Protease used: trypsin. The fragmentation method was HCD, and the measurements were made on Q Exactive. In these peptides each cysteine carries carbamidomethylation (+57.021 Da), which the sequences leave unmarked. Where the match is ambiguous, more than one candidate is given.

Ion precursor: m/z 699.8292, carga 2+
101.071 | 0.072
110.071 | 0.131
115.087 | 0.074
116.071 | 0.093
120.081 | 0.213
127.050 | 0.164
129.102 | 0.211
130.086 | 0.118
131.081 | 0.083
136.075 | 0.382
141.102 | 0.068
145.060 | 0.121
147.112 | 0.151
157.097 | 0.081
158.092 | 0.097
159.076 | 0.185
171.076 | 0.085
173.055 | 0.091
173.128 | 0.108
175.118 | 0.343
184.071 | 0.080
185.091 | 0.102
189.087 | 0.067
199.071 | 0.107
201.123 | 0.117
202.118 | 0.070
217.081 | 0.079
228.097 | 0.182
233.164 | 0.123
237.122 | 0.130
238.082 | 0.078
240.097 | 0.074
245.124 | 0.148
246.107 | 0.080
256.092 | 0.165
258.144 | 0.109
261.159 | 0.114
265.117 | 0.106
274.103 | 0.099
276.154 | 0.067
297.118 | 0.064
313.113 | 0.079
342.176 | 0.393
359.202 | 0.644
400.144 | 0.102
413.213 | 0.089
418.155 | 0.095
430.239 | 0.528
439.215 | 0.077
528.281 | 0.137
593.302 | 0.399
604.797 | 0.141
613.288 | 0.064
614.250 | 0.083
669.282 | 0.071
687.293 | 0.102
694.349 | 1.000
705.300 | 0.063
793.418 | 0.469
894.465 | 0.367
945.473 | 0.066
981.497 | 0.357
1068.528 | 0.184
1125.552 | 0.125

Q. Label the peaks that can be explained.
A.
- y1 +R, 175.118
- y3 +PS, 359.202
- y4 +A, 430.239
- y5 +Y, 593.302
- y6 +T, 694.349
- y7 +V, 793.418
- y8 +T, 894.465
- y9 +S, 981.497
- y10 +S, 1068.528
- y11 +G, 1125.552
- b2 +GD, 173.055
- b3 +T, 274.103
- b5 +GS, 418.155
- b8 +STV, 705.300
- y1-NH3, 158.092
- y2-NH3, 245.124
- y3-NH3, 342.176
- y4-NH3, 413.213
- y12-H2O^2, 604.797
- b3-H2O, 256.092
- b4-H2O, 313.113
- b5-H2O, 400.144
- b8-H2O, 687.293
- a2, 145.060
- a3, 246.107
- int TG-CO, 131.081
- int PS-CO, 157.097
- int TG, 159.076
- int ST-H2O, 171.076
- int TV-CO, 173.128
- int PS, 185.091
- int ST, 189.087
- int DT-H2O, 199.071
- int TV, 201.123
- int DT, 217.081
- int TY-CO, 237.122
- int TY, 265.117
- Imm-Y, 136.075

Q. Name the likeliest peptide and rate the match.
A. GDTGSSTVTYAPSR
Confidence: 99%

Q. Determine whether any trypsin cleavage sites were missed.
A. Count: 0.

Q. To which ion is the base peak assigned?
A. mz=694.349; ion=y6; description=the last 6 residues (TYAPSR), charge 1+